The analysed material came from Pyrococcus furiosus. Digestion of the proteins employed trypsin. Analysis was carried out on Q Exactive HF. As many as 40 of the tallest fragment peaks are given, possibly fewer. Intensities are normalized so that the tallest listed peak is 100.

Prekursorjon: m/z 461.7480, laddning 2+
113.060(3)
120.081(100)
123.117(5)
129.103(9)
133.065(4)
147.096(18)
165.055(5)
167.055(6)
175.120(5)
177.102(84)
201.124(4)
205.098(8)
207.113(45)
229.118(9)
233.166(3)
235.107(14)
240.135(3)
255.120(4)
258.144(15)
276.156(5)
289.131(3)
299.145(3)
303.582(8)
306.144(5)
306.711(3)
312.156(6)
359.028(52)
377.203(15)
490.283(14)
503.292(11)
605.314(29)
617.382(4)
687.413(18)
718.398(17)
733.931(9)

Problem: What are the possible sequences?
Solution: GFIDLTEK
Estimated confidence: very high, 99%
Competing matches: nothing close

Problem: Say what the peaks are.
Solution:
| m/z | ion |
|---|---|
| 276.156 | y(2) +EK |
| 377.203 | y(3) +T |
| 490.283 | y(4) +L |
| 605.314 | y(5) +D |
| 718.398 | y(6) +I |
| 205.098 | b(2) +GF |
| 129.103 | y(1)-H2O |
| 258.144 | y(2)-H2O |
| 177.102 | a(2) |
| 201.124 | int(ID-CO) |
| 229.118 | int(ID) |
| 120.081 | immonium F |

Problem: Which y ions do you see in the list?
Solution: y2, y3, y4, y5 and y6.

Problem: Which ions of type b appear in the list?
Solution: b2.